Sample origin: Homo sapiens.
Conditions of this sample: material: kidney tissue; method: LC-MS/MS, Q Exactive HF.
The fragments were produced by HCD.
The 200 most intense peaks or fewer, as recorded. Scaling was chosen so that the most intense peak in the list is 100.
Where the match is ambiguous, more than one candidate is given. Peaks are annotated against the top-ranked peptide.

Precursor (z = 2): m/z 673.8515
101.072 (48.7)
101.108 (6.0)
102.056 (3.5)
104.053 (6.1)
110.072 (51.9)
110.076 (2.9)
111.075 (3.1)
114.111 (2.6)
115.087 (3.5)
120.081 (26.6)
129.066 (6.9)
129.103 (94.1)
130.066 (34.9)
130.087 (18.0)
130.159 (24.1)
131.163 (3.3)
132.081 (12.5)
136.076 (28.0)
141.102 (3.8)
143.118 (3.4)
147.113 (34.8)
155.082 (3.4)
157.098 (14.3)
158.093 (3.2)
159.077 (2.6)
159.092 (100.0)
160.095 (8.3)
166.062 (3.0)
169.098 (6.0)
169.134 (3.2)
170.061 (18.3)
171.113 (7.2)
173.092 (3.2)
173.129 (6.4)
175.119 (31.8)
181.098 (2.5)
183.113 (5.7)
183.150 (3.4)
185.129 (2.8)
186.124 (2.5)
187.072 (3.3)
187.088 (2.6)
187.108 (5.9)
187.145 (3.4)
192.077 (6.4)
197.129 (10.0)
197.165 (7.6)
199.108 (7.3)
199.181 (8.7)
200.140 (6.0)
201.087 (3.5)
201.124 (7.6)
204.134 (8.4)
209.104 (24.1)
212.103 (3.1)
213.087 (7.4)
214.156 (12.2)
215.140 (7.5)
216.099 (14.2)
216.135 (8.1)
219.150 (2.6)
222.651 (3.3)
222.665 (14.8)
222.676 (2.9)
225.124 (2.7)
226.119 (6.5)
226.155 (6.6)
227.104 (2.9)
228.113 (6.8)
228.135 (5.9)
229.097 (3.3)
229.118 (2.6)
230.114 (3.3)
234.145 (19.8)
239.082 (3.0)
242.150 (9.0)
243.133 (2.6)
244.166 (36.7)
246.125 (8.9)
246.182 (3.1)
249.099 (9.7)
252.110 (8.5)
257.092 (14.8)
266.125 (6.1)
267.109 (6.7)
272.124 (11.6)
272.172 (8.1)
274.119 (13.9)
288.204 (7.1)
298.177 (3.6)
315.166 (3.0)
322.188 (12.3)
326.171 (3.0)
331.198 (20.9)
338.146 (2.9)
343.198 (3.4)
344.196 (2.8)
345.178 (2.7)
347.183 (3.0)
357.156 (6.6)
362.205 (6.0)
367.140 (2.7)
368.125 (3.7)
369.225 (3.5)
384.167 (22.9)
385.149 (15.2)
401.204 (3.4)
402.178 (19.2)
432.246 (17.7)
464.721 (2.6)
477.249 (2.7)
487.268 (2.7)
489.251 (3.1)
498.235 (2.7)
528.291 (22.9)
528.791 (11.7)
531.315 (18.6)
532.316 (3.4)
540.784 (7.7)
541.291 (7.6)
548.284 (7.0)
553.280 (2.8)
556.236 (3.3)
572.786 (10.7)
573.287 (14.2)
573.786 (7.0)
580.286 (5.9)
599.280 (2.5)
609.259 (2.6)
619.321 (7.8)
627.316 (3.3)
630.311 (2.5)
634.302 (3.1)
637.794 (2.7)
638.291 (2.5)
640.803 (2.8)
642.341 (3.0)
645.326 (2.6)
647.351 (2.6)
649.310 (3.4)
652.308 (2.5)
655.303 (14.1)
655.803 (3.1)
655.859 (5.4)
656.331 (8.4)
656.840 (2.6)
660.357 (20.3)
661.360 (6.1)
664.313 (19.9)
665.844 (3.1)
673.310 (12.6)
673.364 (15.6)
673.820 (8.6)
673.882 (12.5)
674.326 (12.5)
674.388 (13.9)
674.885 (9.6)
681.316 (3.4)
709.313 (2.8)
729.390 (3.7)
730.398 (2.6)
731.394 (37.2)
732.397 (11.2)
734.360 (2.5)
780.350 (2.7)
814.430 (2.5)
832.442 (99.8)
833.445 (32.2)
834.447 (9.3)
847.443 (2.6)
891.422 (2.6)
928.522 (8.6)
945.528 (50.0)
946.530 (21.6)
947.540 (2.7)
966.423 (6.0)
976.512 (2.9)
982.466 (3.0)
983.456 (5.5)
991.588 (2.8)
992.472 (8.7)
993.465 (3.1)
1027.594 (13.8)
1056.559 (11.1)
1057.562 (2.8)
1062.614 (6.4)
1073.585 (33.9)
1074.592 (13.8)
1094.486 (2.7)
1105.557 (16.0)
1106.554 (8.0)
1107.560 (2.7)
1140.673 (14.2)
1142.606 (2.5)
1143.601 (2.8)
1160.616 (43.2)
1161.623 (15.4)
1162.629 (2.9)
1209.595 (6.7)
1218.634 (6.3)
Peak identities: 101.072 [imm Q]; 101.108 [imm K]; 102.056 [imm E]; 129.103 [y1-H2O]; 130.087 [y1-NH3]; 147.113 [y1]; 155.082 [int(TA-H2O)]; 159.092 [imm W]; 160.095 [imm W M+1]; 173.092 [int(TA)]; 173.129 [int(VT-CO)]; 183.113 [int(VT-H2O)]; 187.145 [int(IT-CO)]; 197.129 [int(IT-H2O)]; 201.087 [int(AE)]; 201.124 [int(VT)]; 214.156 [int(QI-CO)]; 215.140 [int(IT)]; 216.099 [int(SQ)]; 226.155 [y2-H2O]; 229.118 [int(EV)]; 242.150 [int(QI)]; 244.166 [y2]; 246.125 [a2]; 274.119 [b2]; 331.198 [y3]; 343.198 [int(QIT)]; 384.167 [b3-H2O]; 385.149 [b3-NH3]; 401.204 [int(TAEV)]; 402.178 [b3]; 432.246 [y4]; 498.235 [b4-NH3]; 528.291 [y10-H2O++]; 528.791 [y10-H2O++ M+1]; 531.315 [y5]; 532.316 [y5 M+1]; 599.280 [b5-NH3]; 642.341 [y6-H2O]; 660.357 [y6]; 661.360 [y6 M+1]; 731.394 [y7]; 732.397 [y7 M+1]; 814.430 [y8-H2O]; 832.442 [y8]; 833.445 [y8 M+1]; 834.447 [y8 M+2]; 945.528 [y9]; 946.530 [y9 M+1]; 947.540 [y9 M+2]; 1056.559 [y10-NH3]; 1057.562 [y10-NH3 M+1]; 1073.585 [y10]; 1074.592 [y10 M+1]; 1142.606 [y11-H2O]; 1143.601 [y11-NH3]; 1160.616 [y11]; 1161.623 [y11 M+1]; 1162.629 [y11 M+2]
First choice: WSQITAEVTSPK, very high
Calculated monoisotopic mass: 1345.6878 Da; Precursor mass error: +0.5 ppm; Matched intensity: 51%; Backbone bonds with an ion: 11 of 11; Protein match: Villin-1 (VIL1, P09327); Position in protein: 738-749